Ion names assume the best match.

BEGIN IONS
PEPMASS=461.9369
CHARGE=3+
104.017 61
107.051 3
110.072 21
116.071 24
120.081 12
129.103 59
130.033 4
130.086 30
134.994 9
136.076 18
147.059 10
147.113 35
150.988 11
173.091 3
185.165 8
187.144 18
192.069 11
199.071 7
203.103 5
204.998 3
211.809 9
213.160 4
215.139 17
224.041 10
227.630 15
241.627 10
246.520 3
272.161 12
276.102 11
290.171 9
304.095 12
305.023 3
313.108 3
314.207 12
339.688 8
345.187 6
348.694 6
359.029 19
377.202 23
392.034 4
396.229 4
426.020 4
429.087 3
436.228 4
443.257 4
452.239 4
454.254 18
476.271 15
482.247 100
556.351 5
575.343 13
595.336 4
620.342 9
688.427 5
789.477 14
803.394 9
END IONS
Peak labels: 482.247 [b4]; 129.103 [y1-H2O]; 147.113 [y1]; 130.086 [y1-NH3]; 377.202 [y3]; 110.072 [imm. H]; 187.144 [internal IT-CO]; 454.254 [a4]; 215.139 [internal IT]; 476.271 [y4]; 789.477 [y7]; 575.343 [y5]; 314.207 [internal TIV]; 272.161 [y2-H2O]; 241.627 [b4²⁺]; 290.171 [y2]; 339.688 [b6-H2O²⁺]; 185.165 [internal IV-CO]; 345.187 [b3]; 348.694 [b6²⁺]; 688.427 [y6]; 396.229 [b7-H2O²⁺]; 213.160 [internal IV]; 595.336 [b5]
Potential peptides:
1. RTSHITIVVSE[Methyl]K (0.90)
Chemical formula: C60H106N18O19
Matched intensity: 59%
Bonds covered: 9 of 11
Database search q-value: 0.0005
Protein: Large ribosomal subunit protein uL22 (rplV, P42060)
Location: 99-110
Measured neutral mass: 1382.789 Da

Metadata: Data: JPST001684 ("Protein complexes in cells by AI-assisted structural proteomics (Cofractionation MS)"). Material from Bacillus subtilis subsp. subtilis str. 168 was analysed. Recorded for this sample: strain: 168. enzyme=trypsin. The peptides were measured on Q Exactive.